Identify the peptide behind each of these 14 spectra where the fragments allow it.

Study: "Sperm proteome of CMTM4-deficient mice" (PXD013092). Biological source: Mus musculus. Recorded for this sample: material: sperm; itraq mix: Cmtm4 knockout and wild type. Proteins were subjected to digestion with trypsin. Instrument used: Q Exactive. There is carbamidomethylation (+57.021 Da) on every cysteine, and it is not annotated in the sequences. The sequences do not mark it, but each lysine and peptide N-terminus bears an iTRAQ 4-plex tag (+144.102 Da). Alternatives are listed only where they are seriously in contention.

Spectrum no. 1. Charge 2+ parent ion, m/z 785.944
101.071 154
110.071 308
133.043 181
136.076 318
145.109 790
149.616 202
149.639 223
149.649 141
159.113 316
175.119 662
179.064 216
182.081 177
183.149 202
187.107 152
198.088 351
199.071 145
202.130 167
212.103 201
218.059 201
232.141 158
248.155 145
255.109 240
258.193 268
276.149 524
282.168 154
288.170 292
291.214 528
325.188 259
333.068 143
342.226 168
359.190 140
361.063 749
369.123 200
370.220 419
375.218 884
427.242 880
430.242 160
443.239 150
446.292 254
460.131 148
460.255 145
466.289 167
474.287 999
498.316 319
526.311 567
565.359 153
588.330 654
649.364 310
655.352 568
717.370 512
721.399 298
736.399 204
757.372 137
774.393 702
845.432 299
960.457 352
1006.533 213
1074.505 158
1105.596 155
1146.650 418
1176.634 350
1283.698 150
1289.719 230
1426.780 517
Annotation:
175.119 → y1 +R
1006.533 → y9
1105.596 → y10 +V
1176.634 → y11 +A
1289.719 → y12 +I
282.168 → b1 +H
466.289 → b3 +IA
565.359 → b4 +V
101.071 → Imm-Q
110.071 → Imm-H
136.076 → Imm-Y
145.109 → tag ion
Best candidate: HIAVLQAEVYGAR
P(correct): 90%
Modified residues: only the fixed ones; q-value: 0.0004

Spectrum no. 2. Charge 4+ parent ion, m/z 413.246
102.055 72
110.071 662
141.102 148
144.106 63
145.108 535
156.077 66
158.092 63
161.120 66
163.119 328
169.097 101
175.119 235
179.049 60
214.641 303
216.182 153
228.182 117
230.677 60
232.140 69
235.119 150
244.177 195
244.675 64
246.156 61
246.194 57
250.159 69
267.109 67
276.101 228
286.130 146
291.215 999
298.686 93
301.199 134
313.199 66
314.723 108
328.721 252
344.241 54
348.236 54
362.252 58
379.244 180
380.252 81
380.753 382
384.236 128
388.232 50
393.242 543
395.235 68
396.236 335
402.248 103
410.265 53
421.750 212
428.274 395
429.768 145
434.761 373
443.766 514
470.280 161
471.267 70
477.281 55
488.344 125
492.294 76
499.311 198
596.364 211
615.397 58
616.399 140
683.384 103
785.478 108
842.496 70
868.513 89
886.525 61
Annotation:
291.215 → y1 +K
428.274 → y2 +H
214.641 → y2^2
499.311 → y3 +A
250.159 → y3^2
596.364 → y4 +P
298.686 → y4^2
488.344 → b2 +AK
244.675 → b2^2
328.721 → b4^2 +PA
785.478 → b5 +E
393.242 → b5^2
886.525 → b6 +T
443.766 → b6^2
492.294 → b7^2 +P
410.265 → y2-H2O
384.236 → b5-H2O^2
868.513 → b6-H2O
434.761 → b6-H2O^2
141.102 → PA-CO internal
169.097 → PA internal
102.055 → Imm-E
110.071 → Imm-H
145.108 → tag ion
Best candidate: AKPAETPAPAHK
P(correct): 99%
Modified residues: only the fixed ones; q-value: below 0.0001

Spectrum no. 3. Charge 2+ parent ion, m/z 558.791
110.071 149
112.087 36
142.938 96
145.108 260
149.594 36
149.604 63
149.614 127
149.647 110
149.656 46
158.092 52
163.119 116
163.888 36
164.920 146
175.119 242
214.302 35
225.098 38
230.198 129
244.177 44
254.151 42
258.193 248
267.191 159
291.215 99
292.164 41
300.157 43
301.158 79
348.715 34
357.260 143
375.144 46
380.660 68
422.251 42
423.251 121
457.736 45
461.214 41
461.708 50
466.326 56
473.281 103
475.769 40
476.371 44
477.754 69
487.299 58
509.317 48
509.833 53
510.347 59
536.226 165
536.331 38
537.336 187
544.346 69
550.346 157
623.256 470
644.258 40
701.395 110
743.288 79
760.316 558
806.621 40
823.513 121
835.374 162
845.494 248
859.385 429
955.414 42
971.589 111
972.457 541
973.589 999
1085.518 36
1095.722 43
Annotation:
175.119 → y1 +R
536.226 → y5
623.256 → y6 +S
760.316 → y7 +H
380.660 → y7^2
859.385 → y8 +V
258.193 → b1 +L
357.260 → b2 +V
158.092 → y1-NH3
375.144 → y3-NH3
743.288 → y7-NH3
230.198 → a1
466.326 → a3
110.071 → Imm-H
112.087 → Imm-R-NH3
145.108 → tag ion
Best candidate: LVHSGSGCR
P(correct): 98%
Modified residues: only the fixed ones; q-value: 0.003

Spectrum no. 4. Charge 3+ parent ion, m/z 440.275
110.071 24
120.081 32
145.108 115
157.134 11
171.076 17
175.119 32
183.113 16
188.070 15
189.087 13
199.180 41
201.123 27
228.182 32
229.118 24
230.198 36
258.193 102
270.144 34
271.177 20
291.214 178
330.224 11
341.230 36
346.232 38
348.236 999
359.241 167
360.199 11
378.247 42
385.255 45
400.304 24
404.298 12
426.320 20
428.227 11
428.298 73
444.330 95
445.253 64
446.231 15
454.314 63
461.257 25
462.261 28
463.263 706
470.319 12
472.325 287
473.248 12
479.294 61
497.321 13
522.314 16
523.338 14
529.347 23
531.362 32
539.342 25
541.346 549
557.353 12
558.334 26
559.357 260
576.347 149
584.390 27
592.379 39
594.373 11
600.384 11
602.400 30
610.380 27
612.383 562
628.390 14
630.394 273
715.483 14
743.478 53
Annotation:
291.214 → y1 +K
348.236 → y2 +G
463.263 → y3 +D
576.347 → y4 +L
258.193 → b1 +L
359.241 → b2 +T
472.325 → b3 +L
559.357 → b4 +S
630.394 → b5 +A
743.478 → b6 +L
330.224 → y2-H2O
445.253 → y3-H2O
558.334 → y4-H2O
522.314 → y9-H2O^2
341.230 → b2-H2O
454.314 → b3-H2O
541.346 → b4-H2O
612.383 → b5-H2O
230.198 → a1
444.330 → a3
531.362 → a4
602.400 → a5
715.483 → a6
183.113 → LS-H2O internal
201.123 → LS internal
229.118 → LD internal
145.108 → tag ion
Best candidate: LTLSALLDGK
P(correct): 50%
Other possibilities: LTLSALIDGK (50%)
The sequence fits with Ile and with Leu.

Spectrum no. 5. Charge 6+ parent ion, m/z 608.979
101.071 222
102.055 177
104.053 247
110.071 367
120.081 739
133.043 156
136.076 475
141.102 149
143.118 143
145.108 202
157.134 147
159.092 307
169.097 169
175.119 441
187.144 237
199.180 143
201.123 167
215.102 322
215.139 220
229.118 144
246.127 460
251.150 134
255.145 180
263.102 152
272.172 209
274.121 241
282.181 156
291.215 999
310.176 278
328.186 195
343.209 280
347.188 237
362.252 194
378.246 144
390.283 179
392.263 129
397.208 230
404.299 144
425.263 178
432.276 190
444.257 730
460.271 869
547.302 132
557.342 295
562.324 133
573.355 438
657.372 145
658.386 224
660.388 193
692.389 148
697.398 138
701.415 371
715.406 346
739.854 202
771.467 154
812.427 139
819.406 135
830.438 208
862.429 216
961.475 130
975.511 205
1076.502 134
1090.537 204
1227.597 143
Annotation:
175.119 → y1 +R
425.263 → y3 +HL
562.324 → y4 +H
862.429 → y7 +GEN
975.511 → y8 +L
1090.537 → y9 +D
1227.597 → y10 +H
739.854 → y12^2 +HN
347.188 → b2 +MA
460.271 → b3 +L
573.355 → b4 +I
701.415 → b5 +Q
432.276 → a3
101.071 → Imm-Q
102.055 → Imm-E
104.053 → Imm-M
110.071 → Imm-H
145.108 → tag ion
Best candidate: MALIQMGSVEEAVQALIELHNHDLGENHHLR
P(correct): 90%
Modified residues: only the fixed ones; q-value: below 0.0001

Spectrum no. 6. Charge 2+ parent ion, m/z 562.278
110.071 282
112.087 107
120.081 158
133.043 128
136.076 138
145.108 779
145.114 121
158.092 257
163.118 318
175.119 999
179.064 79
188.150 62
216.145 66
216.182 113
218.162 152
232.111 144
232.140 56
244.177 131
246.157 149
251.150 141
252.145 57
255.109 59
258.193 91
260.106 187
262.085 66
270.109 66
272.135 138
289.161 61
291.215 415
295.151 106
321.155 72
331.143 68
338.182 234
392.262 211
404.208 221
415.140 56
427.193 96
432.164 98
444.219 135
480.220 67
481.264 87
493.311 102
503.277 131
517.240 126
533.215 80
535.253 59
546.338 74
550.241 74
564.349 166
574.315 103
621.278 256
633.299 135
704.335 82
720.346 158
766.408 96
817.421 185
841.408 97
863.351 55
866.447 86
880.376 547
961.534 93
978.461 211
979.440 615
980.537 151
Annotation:
175.119 → y1 +R
289.161 → y2 +N
550.241 → y4 +TC
621.278 → y5 +A
720.346 → y6 +V
880.376 → y7 +C
244.177 → b1 +V
404.208 → b2 +C
503.277 → b3 +V
574.315 → b4 +A
158.092 → y1-NH3
272.135 → y2-NH3
432.164 → y3-NH3
533.215 → y4-NH3
863.351 → y7-NH3
216.182 → a1
331.143 → CVA internal
112.087 → Imm-R-NH3
133.043 → Imm-C(cam)
145.108 → tag ion
Best candidate: VCVATCNR
P(correct): 99%
Modified residues: only the fixed ones; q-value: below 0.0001

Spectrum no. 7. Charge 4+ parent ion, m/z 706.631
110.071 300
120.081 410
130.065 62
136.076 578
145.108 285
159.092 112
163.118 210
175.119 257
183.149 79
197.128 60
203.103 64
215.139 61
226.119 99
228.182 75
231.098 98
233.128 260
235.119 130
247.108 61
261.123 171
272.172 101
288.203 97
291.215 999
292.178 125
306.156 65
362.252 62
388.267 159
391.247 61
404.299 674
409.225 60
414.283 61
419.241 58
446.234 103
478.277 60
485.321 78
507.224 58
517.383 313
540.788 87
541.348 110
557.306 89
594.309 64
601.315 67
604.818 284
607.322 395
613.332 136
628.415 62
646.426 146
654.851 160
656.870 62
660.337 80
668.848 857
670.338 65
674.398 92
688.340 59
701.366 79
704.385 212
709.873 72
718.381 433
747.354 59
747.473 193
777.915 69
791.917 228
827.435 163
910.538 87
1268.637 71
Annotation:
291.215 → y1 +K
404.299 → y2 +L
517.383 → y3 +I
646.426 → y4 +E
747.473 → y5 +T
910.538 → y6 +Y
292.178 → b1 +F
391.247 → b2 +V
478.277 → b3 +S
540.788 → b8^2
604.818 → b9^2 +Q
668.848 → b10^2 +Q
446.234 → b10^3
718.381 → b11^2 +V
791.917 → b12^2 +F
827.435 → b13^2 +A
628.415 → y4-H2O
674.398 → b5-H2O
660.337 → b10-NH3^2
709.873 → b11-NH3^2
197.128 → LT-H2O internal
203.103 → TE-CO internal
215.139 → LT internal
231.098 → TE internal
233.128 → PY-CO internal
261.123 → PY internal
110.071 → Imm-H
120.081 → Imm-F
136.076 → Imm-Y
145.108 → tag ion
Best candidate: FVSLTHHNQQVFAPYYTEILK
P(correct): 99%
Modified residues: only the fixed ones; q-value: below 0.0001

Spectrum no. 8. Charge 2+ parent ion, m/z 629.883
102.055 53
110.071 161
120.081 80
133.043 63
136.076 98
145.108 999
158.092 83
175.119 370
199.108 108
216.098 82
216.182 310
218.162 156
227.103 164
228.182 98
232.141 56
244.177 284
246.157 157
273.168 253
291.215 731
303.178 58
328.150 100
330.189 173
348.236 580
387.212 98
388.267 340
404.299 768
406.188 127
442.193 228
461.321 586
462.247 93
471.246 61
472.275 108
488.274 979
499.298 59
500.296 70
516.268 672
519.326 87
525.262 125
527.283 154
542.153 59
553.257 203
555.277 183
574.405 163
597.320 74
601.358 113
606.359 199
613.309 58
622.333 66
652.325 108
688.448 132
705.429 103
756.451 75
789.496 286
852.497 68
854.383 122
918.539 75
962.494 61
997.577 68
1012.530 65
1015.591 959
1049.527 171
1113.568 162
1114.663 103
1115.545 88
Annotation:
291.215 → y1 +K
348.236 → y2 +G
461.321 → y3 +L
574.405 → y4 +I
688.448 → y5 +N
789.496 → y6 +T
918.539 → y7 +E
1015.591 → y8 +P
244.177 → b1 +V
997.577 → y8-H2O
499.298 → y8-H2O^2
216.182 → a1
328.150 → PET internal
442.193 → PETN internal
555.277 → PETNI internal
102.055 → Imm-E
145.108 → tag ion
Best candidate: VPETNILGK
P(correct): 99%
Modified residues: only the fixed ones; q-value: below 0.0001

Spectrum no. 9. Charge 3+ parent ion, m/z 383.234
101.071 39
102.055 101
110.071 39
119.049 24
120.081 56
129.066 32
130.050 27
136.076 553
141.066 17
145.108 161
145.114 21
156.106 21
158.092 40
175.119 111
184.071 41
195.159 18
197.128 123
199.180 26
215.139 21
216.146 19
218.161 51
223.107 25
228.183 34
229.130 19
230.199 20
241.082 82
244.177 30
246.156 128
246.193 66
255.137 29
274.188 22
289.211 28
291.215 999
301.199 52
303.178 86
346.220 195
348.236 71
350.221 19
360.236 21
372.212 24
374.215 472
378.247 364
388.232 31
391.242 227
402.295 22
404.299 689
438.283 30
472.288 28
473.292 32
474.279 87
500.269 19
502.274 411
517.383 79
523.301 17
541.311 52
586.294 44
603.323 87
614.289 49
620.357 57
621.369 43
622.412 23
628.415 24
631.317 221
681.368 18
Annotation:
291.215 → y1 +K
404.299 → y2 +L
517.383 → y3 +L
246.156 → b1 +T
303.178 → b2 +G
374.215 → b3 +A
502.274 → b4 +Q
631.317 → b5 +E
274.188 → y1-NH3
628.415 → y4-H2O
614.289 → b5-NH3
218.161 → a1
346.220 → a3
474.279 → a4
603.323 → a5
129.066 → GA internal
101.071 → Imm-Q
102.055 → Imm-E
145.108 → tag ion
Best candidate: TGAQELLK
P(correct): 99%
Modified residues: only the fixed ones; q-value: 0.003

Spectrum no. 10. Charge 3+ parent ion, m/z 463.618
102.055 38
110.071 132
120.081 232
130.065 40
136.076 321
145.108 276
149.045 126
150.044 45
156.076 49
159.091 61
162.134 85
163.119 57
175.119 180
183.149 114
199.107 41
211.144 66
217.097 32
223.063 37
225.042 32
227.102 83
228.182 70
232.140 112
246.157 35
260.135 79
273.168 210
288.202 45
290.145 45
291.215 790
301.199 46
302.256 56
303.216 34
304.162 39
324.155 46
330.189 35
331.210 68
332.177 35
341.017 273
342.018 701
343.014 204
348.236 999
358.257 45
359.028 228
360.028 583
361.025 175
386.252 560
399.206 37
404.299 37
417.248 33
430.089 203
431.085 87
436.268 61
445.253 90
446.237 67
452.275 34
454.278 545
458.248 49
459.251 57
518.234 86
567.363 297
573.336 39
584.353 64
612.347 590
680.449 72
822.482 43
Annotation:
291.215 → y1 +K
454.278 → y2 +Y
567.363 → y3 +L
680.449 → y4 +L
273.168 → b1 +Q
386.252 → b2 +I
612.347 → b4 +PE
822.482 → b6 +PL
436.268 → y2-H2O
358.257 → a2
584.353 → a4
324.155 → PEP internal
102.055 → Imm-E
136.076 → Imm-Y
145.108 → tag ion
Best candidate: QIPEPLLYK
P(correct): 99%
Modified residues: only the fixed ones; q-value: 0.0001

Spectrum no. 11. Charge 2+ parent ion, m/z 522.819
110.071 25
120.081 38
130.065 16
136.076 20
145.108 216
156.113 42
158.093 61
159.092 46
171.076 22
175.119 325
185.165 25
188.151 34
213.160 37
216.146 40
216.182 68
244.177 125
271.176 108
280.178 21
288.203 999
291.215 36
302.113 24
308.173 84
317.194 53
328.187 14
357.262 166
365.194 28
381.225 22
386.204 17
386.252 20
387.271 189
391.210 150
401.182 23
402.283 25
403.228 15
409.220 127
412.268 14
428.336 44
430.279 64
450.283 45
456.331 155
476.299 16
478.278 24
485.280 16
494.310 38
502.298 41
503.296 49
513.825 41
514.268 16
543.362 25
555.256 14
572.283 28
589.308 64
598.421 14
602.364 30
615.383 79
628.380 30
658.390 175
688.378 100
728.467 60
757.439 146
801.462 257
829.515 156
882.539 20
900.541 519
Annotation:
175.119 → y1 +R
288.203 → y2 +L
403.228 → y3 +D
589.308 → y4 +W
688.378 → y5 +V
801.462 → y6 +L
244.177 → b1 +V
357.262 → b2 +L
456.331 → b3 +V
757.439 → b5 +WD
158.093 → y1-NH3
271.176 → y2-NH3
386.204 → y3-NH3
572.283 → y4-NH3
216.182 → a1
428.336 → a3
185.165 → LV-CO internal
213.160 → LV internal
302.113 → WD internal
401.182 → VWD internal
514.268 → LVWD internal
159.092 → Imm-W
145.108 → tag ion
Best candidate: VLVWDLR
P(correct): 99%
Modified residues: only the fixed ones; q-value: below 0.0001

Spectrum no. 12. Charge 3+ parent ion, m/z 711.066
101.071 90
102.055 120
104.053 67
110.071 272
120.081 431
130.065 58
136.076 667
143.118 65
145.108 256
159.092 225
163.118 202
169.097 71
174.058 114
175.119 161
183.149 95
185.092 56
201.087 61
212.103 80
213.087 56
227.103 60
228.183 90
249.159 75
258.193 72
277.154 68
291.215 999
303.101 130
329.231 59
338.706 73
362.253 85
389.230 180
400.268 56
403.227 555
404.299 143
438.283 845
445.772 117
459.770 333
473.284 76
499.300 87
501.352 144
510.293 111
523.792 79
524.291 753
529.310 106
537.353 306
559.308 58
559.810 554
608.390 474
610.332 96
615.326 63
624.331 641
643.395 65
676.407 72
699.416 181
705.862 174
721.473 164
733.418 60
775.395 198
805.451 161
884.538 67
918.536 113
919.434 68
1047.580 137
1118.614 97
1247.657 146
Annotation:
291.215 → y1 +K
438.283 → y2 +F
537.353 → y3 +V
608.390 → y4 +A
721.473 → y5 +L
884.538 → y6 +Y
676.407 → b3 +MKQ
338.706 → b3^2
805.451 → b4 +E
403.227 → b4^2
918.536 → b5 +L
459.770 → b5^2
1047.580 → b6 +E
524.291 → b6^2
1118.614 → b7 +A
559.810 → b7^2
1247.657 → b8 +E
624.331 → b8^2
705.862 → b9^2 +Y
615.326 → b8-H2O^2
201.087 → EA internal
249.159 → YL-CO internal
277.154 → YL internal
101.071 → Imm-Q
102.055 → Imm-E
104.053 → Imm-M
120.081 → Imm-F
136.076 → Imm-Y
145.108 → tag ion
Best candidate: MKQELEAEYLAVFK
P(correct): 99%
Modified residues: only the fixed ones; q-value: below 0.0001

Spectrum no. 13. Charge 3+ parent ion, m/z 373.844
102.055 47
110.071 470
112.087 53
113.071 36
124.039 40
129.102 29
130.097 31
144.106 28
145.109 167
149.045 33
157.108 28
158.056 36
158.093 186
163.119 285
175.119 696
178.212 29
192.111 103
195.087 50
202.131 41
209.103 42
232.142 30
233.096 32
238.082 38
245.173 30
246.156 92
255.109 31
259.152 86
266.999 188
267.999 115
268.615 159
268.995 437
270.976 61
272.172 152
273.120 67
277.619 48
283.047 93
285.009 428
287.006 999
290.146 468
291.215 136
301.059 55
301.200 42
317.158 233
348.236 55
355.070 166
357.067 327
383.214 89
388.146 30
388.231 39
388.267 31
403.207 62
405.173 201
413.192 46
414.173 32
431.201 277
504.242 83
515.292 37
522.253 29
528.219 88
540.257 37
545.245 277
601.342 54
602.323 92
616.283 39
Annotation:
175.119 → y1 +R
290.146 → y2 +D
405.173 → y3 +D
504.242 → y4 +V
202.131 → b1 +G
317.158 → b2 +D
431.201 → b3 +N
545.245 → b4 +N
616.283 → b5 +A
157.108 → y1-H2O
158.093 → y1-NH3
273.120 → y2-NH3
388.146 → y3-NH3
413.192 → b3-H2O
414.173 → b3-NH3
528.219 → b4-NH3
403.207 → a3
112.087 → Imm-R-NH3
145.109 → tag ion
Best candidate: GDNNAVDDR
P(correct): 99%
Modified residues: only the fixed ones; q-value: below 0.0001

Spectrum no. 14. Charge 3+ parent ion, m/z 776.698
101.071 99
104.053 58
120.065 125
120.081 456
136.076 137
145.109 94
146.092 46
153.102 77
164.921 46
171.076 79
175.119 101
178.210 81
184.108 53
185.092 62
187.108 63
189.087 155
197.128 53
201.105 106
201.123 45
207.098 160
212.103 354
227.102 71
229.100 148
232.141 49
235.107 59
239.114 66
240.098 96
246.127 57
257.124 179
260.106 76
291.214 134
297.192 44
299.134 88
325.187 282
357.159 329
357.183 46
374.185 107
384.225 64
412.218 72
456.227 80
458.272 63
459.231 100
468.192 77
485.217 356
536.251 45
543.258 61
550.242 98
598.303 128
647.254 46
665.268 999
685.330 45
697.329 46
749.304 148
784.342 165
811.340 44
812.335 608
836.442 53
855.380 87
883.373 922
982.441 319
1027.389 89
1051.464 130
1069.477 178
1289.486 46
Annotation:
120.065 → y1 +T
207.098 → y2 +S
232.141 → b1 +S
550.242 → b4 +TGC
665.268 → b5 +D
812.335 → b6 +F
883.373 → b7 +A
982.441 → b8 +V
1069.477 → b9 +S
189.087 → y2-H2O
647.254 → b5-H2O
1051.464 → b9-H2O
784.342 → a6
855.380 → a7
184.108 → PN-CO internal
185.092 → SP internal
187.108 → VS internal
201.105 → MP-CO internal
201.123 → IS internal
212.103 → PN internal
229.100 → MP internal
257.124 → QQ internal
260.106 → MQ internal
299.134 → SPN internal
325.187 → PNL internal
357.159 → PMQ internal
412.218 → SPNL internal
456.227 → PNLM internal
485.217 → PMQQ internal
598.303 → PMQQI internal
685.330 → PMQQIS internal
101.071 → Imm-Q
104.053 → Imm-M
120.081 → Imm-F
145.109 → tag ion
Best candidate: STGCDFAVSPNLMPMQQIST
P(correct): 90%
Modified residues: only the fixed ones; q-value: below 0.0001